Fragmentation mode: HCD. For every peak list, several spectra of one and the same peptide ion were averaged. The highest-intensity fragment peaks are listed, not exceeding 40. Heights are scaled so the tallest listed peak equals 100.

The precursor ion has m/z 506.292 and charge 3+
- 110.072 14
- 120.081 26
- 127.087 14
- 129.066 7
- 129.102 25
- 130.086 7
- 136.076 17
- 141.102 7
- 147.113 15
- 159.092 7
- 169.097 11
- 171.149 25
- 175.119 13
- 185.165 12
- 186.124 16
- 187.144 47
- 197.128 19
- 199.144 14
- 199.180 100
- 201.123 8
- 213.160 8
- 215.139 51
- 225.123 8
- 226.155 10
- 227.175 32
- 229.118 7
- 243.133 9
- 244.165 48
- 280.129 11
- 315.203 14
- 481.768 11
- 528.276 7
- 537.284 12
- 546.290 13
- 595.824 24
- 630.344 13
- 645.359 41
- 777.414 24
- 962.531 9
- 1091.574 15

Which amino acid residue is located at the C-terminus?
K = lysine.

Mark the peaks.
y1 +K 147.11, y2 +P 244.17, y3 +A 315.20, y6 +SVE 630.34, y7 +F 777.41, b2 +LI 227.18, y1-H2O 129.10, y1-NH3 130.09, y2-H2O 226.16, a2 199.18, imm. F 120.08

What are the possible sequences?
LIVVEK[Carboxymethyl]FSVEAPK
Chance of being right: 99%
Other contenders: none

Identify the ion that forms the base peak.
m/z 199.180: a2, the first 2 residues (LI), charge 1+, minus CO.

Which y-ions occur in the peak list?
y1, y2, y3, y6 and y7.